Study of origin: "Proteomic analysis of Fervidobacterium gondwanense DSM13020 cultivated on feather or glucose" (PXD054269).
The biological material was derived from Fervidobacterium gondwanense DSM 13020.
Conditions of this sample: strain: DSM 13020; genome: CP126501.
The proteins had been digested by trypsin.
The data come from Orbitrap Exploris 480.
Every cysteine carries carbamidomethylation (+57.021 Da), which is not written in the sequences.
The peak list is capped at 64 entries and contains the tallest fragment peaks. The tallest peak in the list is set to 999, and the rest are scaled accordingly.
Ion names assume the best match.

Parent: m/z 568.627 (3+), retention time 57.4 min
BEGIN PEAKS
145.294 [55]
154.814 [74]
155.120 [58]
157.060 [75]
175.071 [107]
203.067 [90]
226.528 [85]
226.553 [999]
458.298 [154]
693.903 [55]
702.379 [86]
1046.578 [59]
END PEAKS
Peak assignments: 458.298 is y4 | 1046.578 is y9 | 203.067 is b2 | 175.071 is a2
Ranked matches:
- SDVNELVMSRDPLTK (toss-up)